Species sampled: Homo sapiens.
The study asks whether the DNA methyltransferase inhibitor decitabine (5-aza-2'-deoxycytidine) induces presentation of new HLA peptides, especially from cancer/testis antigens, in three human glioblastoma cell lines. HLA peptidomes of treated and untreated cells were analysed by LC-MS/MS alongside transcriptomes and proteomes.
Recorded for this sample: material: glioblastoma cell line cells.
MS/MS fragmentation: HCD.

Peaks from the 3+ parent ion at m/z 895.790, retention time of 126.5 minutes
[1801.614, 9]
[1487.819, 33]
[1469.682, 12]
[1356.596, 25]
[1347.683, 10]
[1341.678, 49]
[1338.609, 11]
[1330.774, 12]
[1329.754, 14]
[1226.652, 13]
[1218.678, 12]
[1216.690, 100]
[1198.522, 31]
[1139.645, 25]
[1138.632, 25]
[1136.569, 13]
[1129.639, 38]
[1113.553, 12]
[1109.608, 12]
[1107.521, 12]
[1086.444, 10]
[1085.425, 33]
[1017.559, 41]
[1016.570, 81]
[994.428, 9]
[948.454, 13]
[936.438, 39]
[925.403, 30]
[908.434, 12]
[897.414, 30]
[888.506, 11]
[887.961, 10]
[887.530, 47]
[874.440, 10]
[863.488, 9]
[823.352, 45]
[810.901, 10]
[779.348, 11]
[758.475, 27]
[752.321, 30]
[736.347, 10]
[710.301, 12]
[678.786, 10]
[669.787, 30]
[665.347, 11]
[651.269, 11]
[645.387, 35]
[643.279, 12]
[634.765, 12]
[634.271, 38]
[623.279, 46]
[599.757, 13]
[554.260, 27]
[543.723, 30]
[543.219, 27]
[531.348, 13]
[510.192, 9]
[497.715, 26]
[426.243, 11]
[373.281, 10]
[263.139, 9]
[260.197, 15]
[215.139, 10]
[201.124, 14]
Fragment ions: 260.197: y2; 373.281: y3; 531.348: y5; 645.387: y6; 758.475: y7; 887.530: y8; 1016.570: y9; 1129.639: y10; 1216.690: y11; 1329.754: y12; 1487.819: y14; 510.192: b4; 623.279: b5; 710.301: b6; 925.403: b8; 1085.425: b9; 543.219: b9^2; 1198.522: b10; 599.757: b10^2; 643.279: b11^2; 1356.596: b12; 678.786: b12^2; 1469.682: b13; 634.271: b11-H2O^2; 634.765: b11-NH3^2; 669.787: b12-H2O^2; 201.124: int(IS); 215.139: int(TI); 543.723: b9^2+i
Hits:
- HQDEISSQC(cam)ISALSLEEINGTILK (almost certain)
Mods: carbamidomethylation on C9 | Molecular formula: C113H189N31O42S | Theoretical neutral mass: 2684.3327 Da | Bond coverage: 17 of 23 | Taxon: Homo sapiens | Residues the ladder does not order: H1-E4, S7-Q8, G20-T21, L23-K24